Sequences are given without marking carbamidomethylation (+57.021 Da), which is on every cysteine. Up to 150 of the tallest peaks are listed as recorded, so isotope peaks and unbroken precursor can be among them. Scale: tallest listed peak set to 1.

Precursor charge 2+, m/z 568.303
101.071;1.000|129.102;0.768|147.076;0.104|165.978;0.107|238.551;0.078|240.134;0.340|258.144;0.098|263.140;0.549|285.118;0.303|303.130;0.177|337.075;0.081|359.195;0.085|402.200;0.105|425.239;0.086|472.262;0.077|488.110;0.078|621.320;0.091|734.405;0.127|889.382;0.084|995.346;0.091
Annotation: immonium Q at 101.071, y2 at 263.140, b3-H2O at 285.118, b3 at 303.130, y6 at 734.405, b4 at 402.200, a2 at 147.076, y5 at 621.320, y6-NH3++ at 359.195, y8-H2O++ at 472.262
Top candidate: SSQVLTEKPF 0.90
PTMs: none | Formula: C51H82N12O17 | Monoisotopic mass: 1134.5921 Da | Backbone bonds with an ion: 4 of 9 | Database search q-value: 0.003 | Measured neutral mass: 1134.591 Da

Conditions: The origin of the sample is Bacillus amyloliquefaciens. The sample: strain: Ba168 (CGMCC 6462); material: culture supernatant proteins; medium: inorganic nitrogen medium (glucose, ammonium sulfate); time: 72 h; extract: ammonium sulfate precipitate, tryptic digest. The digest was prepared with trypsin. MS used: Q Exactive.